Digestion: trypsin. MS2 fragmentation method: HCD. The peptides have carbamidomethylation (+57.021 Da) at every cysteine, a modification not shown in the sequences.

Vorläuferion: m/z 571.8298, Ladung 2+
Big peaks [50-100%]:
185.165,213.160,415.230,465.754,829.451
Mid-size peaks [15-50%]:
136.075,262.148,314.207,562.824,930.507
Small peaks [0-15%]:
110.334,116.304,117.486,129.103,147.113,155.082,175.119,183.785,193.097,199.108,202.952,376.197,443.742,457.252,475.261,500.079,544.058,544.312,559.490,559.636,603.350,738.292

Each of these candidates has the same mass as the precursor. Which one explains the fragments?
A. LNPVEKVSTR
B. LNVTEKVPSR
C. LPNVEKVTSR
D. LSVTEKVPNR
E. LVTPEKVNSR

The answer is E. Matched b and y ion counts: 1 for A, 2 for B, 2 for C, 1 for D and 11 for E.

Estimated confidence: 0.99
Explained peaks: 175.12 = y1; 185.17 = a2; 199.11 = int(TP); 213.16 = b2; 262.15 = y2; 314.21 = b3; 376.20 = y3; 415.23 = y7++; 457.25 = y4-H2O; 465.75 = y8++; 475.26 = y4; 562.82 = p-H2O++; 603.35 = y5; 829.45 = y7; 930.51 = y8